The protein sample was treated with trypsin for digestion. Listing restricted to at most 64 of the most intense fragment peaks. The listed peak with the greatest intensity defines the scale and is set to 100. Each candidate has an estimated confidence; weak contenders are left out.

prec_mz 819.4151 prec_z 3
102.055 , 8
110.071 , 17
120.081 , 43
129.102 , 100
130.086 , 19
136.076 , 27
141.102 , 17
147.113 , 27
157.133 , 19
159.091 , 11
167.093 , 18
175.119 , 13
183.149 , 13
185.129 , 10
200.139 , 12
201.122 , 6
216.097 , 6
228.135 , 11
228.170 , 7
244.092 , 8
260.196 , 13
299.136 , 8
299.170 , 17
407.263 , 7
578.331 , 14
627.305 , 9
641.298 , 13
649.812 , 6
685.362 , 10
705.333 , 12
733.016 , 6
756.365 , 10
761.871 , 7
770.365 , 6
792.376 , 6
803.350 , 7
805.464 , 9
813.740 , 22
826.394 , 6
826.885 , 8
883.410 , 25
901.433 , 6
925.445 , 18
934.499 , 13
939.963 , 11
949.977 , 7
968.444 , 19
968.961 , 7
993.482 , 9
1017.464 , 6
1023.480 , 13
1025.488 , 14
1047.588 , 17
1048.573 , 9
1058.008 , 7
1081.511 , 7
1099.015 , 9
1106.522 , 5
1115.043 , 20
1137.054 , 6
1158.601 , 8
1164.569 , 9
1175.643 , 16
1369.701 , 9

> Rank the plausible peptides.
KVNESTQNWH(+57.02)QLENIGNFIK - 90%

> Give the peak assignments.
- 147.113: y1
- 260.196: y2
- 407.263: y3
- 578.331: y5
- 805.464: y7
- 934.499: y8
- 1047.588: y9
- 1175.643: y10
- 1369.701: y11
- 685.362: y11²⁺
- 949.977: y15²⁺
- 993.482: y16²⁺
- 1058.008: y17²⁺
- 1115.043: y18²⁺
- 1164.569: y19²⁺
- 228.170: b2
- 901.433: b8
- 641.298: b10²⁺
- 705.333: b11²⁺
- 761.871: b12²⁺
- 826.394: b13²⁺
- 883.410: b14²⁺
- 939.963: b15²⁺
- 1025.488: b17²⁺
- 1099.015: b18²⁺
- 129.102: y1-H2O
- 130.086: y1-NH3
- 1158.601: y10-NH3
- 1106.522: y18-NH3²⁺
- 770.365: b7-NH3
- 813.740: precursor-NH3³⁺
- 200.139: int NI-CO
- 216.097: int NE-CO
- 228.135: int NI
- 244.092: int NE
- 102.055: E immonium
- 110.071: H immonium
- 120.081: F immonium
- 159.091: W immonium

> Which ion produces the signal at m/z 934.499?
The annotation at m/z 934.499 is y8, which stands for the last 8 residues (ENIGNFIK), charge 1+.

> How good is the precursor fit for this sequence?
Calculated m/z: 819.4154; error: -0.4 ppm.

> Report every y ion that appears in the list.
y1, y2, y3, y5, y7, y8, y9, y10, y11, y15, y16, y17, y18 and y19.

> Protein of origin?
Calponin-1 (Cnn1, Q08091), residues 74 to 93.